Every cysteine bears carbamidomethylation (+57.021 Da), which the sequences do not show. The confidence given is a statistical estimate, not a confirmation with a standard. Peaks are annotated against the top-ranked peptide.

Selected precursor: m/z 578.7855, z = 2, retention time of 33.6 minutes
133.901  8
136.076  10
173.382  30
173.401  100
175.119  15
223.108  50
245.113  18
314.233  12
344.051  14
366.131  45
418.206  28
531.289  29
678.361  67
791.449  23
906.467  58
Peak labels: {"175.12": "y1", "418.21": "y4", "531.29": "y5", "678.36": "y6", "791.45": "y7", "906.47": "y8", "366.13": "b3", "223.11": "a2", "136.08": "imm(Y)"}
Match: SYDIFIGADR (0.99)
Modified residues: none
Monoisotopic mass: 1155.5560 Da
Mass error: +0.4 ppm
Explained intensity: 64%
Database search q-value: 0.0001
Protein: assimilatory sulfite reductase (ferredoxin) (cysI, A0A0D8FR12)
Location: 531-540
Protein's organism: Ferrimicrobium acidiphilum
Observed mass: 1155.556 Da
Residues whose order the peaks leave open: S1-Y2, G7-D9

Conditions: The sample analysed here came from Ferrimicrobium acidiphilum DSM 19497. Sample details: run type: fraction series; strain: DSM 19497; material: cells; fraction: basic reverse phase fraction 08. Protease for the digest: trypsin. Run on Orbitrap Fusion, fragmented with HCD.